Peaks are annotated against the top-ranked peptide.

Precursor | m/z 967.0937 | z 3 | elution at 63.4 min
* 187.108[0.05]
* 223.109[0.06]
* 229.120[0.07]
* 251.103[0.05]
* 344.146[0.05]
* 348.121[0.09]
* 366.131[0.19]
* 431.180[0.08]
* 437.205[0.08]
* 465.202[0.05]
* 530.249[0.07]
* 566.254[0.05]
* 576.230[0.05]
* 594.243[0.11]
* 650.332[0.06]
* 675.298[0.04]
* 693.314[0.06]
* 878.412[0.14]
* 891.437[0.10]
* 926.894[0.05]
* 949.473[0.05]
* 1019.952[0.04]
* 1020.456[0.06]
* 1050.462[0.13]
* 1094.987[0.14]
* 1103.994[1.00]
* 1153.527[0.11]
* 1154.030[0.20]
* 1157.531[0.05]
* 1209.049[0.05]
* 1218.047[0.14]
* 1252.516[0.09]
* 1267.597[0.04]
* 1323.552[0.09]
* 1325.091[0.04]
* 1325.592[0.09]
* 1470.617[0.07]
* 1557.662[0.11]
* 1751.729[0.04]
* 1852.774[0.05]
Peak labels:
878.41,y8
1050.46,y10 +GD
1252.52,y12 +SD
1323.55,y13 +A
1470.62,y14 +F
1557.66,y15 +S
1751.73,y17 +GH
1852.77,y18 +T
926.89,y18^2
1019.95,y20^2 +SV
1103.99,y22^2 +PA
1153.53,y23^2 +V
1218.05,y24^2 +E
1267.60,y25^2 +V
1325.09,y26^2 +D
251.10,b2 +YS
366.13,b3 +D
465.20,b4 +V
594.24,b5 +E
693.31,b6 +V
1094.99,y22-H2O^2
1209.05,y24-H2O^2
348.12,b3-H2O
576.23,b5-H2O
675.30,b6-H2O
223.11,a2
437.21,a4
187.11,int(SV)
229.12,int(VE)
344.15,int(DVE)
431.18,int(SDVE)
1020.46,y20^2 isotope
1154.03,y23^2 isotope
1325.59,y26^2 isotope
Interpretation: YSDVEVPASVTGHSFASDGDSGTC[Carboxymethyl]SPLR, 0.99
Modifications: carboxymethylation on C24; Calculated mass: 2898.2614 Da; Precursor mass error: -0.7 ppm; Cleavages seen: 14 of 27; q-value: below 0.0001; From protein: Alpha-adducin (Add1, Q9QYC0); Taxon: Mus musculus; Precursor neutral mass: 2898.259 Da; Residues the ladder does not order: Y1-S2, P7-A8, S9-V10, G12-H13, S17-D18, G19-D20, S21-R28

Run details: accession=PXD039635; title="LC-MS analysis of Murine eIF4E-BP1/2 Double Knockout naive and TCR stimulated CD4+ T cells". Organism(s): Mus musculus. Sample details: material: CD4+ T cells. enzyme=trypsin. Measured on Orbitrap Fusion.